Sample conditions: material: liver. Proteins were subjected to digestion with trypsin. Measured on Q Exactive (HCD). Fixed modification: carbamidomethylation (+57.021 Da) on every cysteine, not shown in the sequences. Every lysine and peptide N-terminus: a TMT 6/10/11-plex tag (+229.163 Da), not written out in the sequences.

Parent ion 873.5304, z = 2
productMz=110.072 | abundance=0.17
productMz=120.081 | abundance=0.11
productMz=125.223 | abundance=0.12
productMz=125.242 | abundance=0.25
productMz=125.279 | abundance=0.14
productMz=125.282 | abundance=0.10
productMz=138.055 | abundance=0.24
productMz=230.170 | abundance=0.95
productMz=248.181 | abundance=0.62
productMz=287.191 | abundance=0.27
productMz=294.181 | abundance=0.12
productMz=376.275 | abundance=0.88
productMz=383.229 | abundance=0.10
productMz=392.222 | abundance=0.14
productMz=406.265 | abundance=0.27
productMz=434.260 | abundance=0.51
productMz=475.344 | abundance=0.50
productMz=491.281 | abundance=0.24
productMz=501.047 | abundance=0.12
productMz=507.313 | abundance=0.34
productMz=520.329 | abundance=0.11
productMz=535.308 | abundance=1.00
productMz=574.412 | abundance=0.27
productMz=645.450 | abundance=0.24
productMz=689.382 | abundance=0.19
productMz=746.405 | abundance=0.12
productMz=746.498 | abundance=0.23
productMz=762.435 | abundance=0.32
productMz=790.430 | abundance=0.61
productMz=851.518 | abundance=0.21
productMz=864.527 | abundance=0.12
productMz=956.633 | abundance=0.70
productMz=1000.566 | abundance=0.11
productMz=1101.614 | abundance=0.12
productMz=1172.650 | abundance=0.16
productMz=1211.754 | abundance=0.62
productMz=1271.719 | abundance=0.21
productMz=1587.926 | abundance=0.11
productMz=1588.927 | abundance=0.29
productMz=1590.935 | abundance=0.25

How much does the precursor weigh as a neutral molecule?
1745.046 Da, obtained as 2 × (m/z − 1.00728).

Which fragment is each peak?
y1 (376.28), y2 (475.34), y3 (574.41), y4 (645.45), y5 (746.50), y7 (956.63), y10 (1211.75), b1 (287.19), b2 (434.26), b3 (535.31), b5 (689.38), b6 (790.43), b8 (1000.57), b9 (1101.61), b10 (1172.65), b11 (1271.72), a2 (406.27), a3 (507.31), a6 (762.44), p-H2O++ (864.53), internal PLTA (383.23), immonium F (120.08), tag ion (230.17)

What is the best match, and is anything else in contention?
GFTPGTPLTAVVK
Estimated confidence: 99%

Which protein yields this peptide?
Aconitase 2, mitochondrial (ACO2, A0A8C5BK90), residues 804 to 816.

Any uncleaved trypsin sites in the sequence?
The peptide contains none.